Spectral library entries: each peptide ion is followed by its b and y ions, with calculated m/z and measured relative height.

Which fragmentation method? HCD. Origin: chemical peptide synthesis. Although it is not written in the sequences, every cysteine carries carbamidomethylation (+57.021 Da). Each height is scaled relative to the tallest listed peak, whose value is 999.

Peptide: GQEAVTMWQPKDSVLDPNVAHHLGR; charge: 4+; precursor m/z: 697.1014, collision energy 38
175.119 (405) = y1
186.087 (863) = b2
232.140 (194) = y2
241.645 (45) = y4 2+
310.175 (180) = y5 2+
315.130 (303) = b3
345.224 (254) = y3
345.693 (57) = y6 2+
386.167 (80) = b4
452.249 (70) = y8 2+
482.283 (518) = y4
485.235 (44) = b5
500.775 (892) = y9 2+
558.289 (74) = y10 2+
619.342 (484) = y5
690.379 (669) = y6
707.881 (79) = y13 2+
765.395 (75) = y14 2+
789.448 (292) = y7
824.425 (51) = y22 3+
867.439 (65) = y23 3+
877.968 (162) = y16 2+
903.491 (172) = y8
1000.544 (999) = y9
1115.570 (167) = y10
1228.655 (141) = y11
1414.755 (50) = y13

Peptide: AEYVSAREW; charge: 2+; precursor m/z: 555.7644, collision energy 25
201.087 (390) = b2
205.097 (33) = y1
334.140 (6) = y2
364.150 (341) = b3
455.725 (115) = y7 2+
463.219 (62) = b4
490.241 (49) = y3
520.246 (10) = y8 2+
550.251 (14) = b5
561.278 (134) = y4
648.310 (999) = y5
747.378 (482) = y6
777.389 (26) = b7
906.432 (52) = b8
910.442 (591) = y7
1039.484 (14) = y8

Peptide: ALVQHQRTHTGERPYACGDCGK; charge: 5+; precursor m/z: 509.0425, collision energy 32
147.113 (121) = y1
185.128 (295) = b2
204.134 (55) = y2
364.165 (368) = y3
479.192 (55) = y4
536.213 (173) = y5
536.294 (72) = b9 2+
592.308 (98) = b15 3+
615.987 (80) = b16 3+
664.964 (335) = y17 3+
685.285 (208) = y12 2+
710.650 (999) = y18 3+
735.809 (286) = y13 2+
753.336 (361) = y19 3+

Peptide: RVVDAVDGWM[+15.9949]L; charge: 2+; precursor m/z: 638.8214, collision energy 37
132.102 (69) = y1
279.137 (315) = y2
320.692 (29) = b6 2+
355.245 (68) = b3
470.272 (407) = b4
499.756 (28) = b9 2+
541.309 (319) = b5
573.274 (30) = b10 2+
640.378 (339) = b6
755.405 (637) = b7
812.426 (999) = b8
998.505 (393) = b9

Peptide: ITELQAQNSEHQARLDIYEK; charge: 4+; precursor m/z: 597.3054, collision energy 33
147.113 (313) = y1
215.139 (503) = b2
276.155 (91) = y2
344.182 (216) = b3
439.219 (136) = y3
504.280 (28) = y8 2+
552.303 (179) = y4
568.309 (41) = y9 2+
601.299 (120) = y15 3+
636.838 (202) = y10 2+
643.985 (40) = y16 3+
681.680 (119) = y17 3+
701.360 (77) = y11 2+
744.876 (228) = y12 2+
758.377 (97) = y19 3+
780.414 (35) = y6
801.897 (478) = y13 2+
865.926 (288) = y14 2+
901.445 (999) = y15 2+
965.474 (250) = y16 2+
1007.552 (69) = y8
1022.016 (216) = y17 2+
1135.611 (43) = y9
1272.670 (39) = y10

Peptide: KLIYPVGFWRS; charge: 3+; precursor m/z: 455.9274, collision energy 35
106.050 (6) = y1
224.619 (2) = y3 2+
242.186 (18) = b2
259.670 (2) = b4 2+
262.151 (37) = y2
298.153 (28) = y4 2+
308.197 (22) = b5 2+
326.664 (1) = y5 2+
355.270 (96) = b3
424.724 (16) = y7 2+
448.230 (269) = y3
506.256 (2) = y8 2+
518.334 (903) = b4
595.299 (100) = y4
615.386 (128) = b5
652.320 (999) = y5
714.455 (10) = b6
751.389 (90) = y6
771.476 (21) = b7
848.441 (13) = y7

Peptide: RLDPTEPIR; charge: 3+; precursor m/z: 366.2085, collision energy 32
175.119 (455) = y1
193.113 (6) = b3 2+
193.132 (177) = y3 2+
270.192 (103) = b2
288.203 (176) = y2
292.164 (9) = b5 2+
308.177 (10) = y5 2+
385.219 (999) = b3
385.256 (575) = y3
482.272 (124) = b4
514.298 (185) = y4
583.320 (108) = b5
615.346 (44) = y5
712.362 (15) = b6

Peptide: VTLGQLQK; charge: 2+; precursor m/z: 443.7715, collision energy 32
147.113 (116) = y1
201.123 (433) = b2
275.171 (225) = y2
343.713 (56) = y6 2+
371.229 (16) = b4
388.255 (231) = y3
394.237 (16) = y7 2+
499.287 (53) = b5
516.314 (66) = y4
573.336 (858) = y5
686.420 (999) = y6
787.467 (577) = y7

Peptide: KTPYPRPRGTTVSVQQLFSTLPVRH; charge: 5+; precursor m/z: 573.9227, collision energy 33
156.077 (601) = y1
230.150 (77) = b2
254.653 (207) = y4 2+
312.178 (118) = y2
405.235 (26) = y7 2+
411.246 (48) = y3
475.605 (70) = y12 3+
478.769 (22) = y8 2+
481.269 (156) = b13 3+
508.299 (999) = y4
514.291 (271) = b14 3+
556.978 (348) = b15 3+
599.664 (310) = b16 3+
621.383 (140) = y5
628.349 (25) = b11 2+
637.358 (72) = b17 3+
677.883 (21) = b12 2+
686.381 (15) = b18 3+
712.904 (136) = y12 2+
715.392 (14) = b19 3+
721.399 (236) = b13 2+
722.431 (218) = y6
743.420 (24) = b6
770.933 (262) = b14 2+
809.463 (325) = y7
834.963 (311) = b15 2+
898.992 (204) = b16 2+
955.534 (57) = b17 2+
956.531 (189) = y8
1069.615 (12) = y9